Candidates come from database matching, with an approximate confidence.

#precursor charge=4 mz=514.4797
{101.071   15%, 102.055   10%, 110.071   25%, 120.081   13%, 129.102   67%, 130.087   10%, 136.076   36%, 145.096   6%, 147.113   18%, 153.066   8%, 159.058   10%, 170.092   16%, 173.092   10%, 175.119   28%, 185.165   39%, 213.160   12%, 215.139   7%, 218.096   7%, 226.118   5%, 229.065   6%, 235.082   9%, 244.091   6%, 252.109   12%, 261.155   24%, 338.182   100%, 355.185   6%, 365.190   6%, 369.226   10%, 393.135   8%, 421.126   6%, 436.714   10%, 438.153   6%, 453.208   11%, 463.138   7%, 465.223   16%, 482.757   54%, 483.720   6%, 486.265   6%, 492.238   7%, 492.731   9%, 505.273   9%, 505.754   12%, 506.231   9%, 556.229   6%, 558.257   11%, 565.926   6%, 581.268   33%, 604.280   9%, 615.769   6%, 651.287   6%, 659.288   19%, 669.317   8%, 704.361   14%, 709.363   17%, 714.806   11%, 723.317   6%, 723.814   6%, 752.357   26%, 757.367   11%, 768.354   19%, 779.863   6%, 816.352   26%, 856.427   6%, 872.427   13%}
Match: NMNHIQSDNEYKQDYR, probability 99%
Theoretical neutral mass: 2053.8912 Da; Precursor neutral mass: 2053.890 Da; Residues whose order the peaks leave open: N1-N3, N9-E10
Fragment annotation:
* 101.071 = immonium Q
* 102.055 = immonium E
* 110.071 = immonium H
* 136.076 = immonium Y
* 175.119 = y1
* 218.096 = a2
* 229.065 = b2-NH3
* 338.182 = y2
* 355.185 = y5^2+
* 365.190 = NHI internal
* 436.714 = y6^2+
* 453.208 = y3
* 492.238 = y7-H2O^2+
* 492.731 = y7-NH3^2+
* 558.257 = y8^2+
* 565.926 = y13^3+
* 581.268 = y4
* 615.769 = y9^2+
* 659.288 = y10^2+
* 709.363 = y5
* 714.806 = y11-NH3^2+
* 723.317 = y11^2+
* 723.814 = y11^2+ 13C
* 779.863 = y12^2+
* 872.427 = y6

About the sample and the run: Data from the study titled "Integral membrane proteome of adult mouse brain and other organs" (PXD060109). Derived from Mus musculus. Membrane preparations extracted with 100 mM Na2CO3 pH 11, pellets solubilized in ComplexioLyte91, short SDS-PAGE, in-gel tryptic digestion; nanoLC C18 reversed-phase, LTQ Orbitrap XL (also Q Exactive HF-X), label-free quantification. Conditions of this sample: genotype: wild type; material: skeletal muscle; extract: integral membrane fraction (carbonate-extracted); time: adult. The proteins underwent trypsin digestion.